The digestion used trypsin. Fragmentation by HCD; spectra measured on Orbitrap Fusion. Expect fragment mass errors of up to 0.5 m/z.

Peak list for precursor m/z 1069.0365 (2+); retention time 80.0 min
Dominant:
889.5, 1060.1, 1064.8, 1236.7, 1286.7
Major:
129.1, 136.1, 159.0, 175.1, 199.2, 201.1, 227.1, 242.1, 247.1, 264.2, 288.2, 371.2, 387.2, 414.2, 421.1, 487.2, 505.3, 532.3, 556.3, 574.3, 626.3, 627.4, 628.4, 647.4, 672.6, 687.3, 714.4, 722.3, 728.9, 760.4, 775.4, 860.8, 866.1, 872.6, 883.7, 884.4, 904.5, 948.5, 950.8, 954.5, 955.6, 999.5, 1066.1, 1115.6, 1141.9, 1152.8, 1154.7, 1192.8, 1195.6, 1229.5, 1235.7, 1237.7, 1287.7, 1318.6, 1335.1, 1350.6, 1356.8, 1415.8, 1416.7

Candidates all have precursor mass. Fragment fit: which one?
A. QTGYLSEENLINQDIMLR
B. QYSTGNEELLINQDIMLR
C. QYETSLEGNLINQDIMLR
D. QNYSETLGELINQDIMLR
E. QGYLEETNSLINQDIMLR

QYETSLEGNLINQDIMLR, labeled C. Matches (b and y ions) = 9 for A, 7 for B, 12 for C, 9 for D and 7 for E.

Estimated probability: 99%
Fragment assignments:
136.1,imm Y
175.1,y_1
264.2,a_2
288.2,y_2
421.1,b_3
505.3,b_4-NH3
532.3,y_4
647.4,y_5
722.3,b_6
775.4,y_6
889.5,y_7
1060.1,precursor-H2O(2+)
1115.6,y_9
1286.7,y_11
1287.7,y_11 isotope
1415.8,y_12
1416.7,y_12 isotope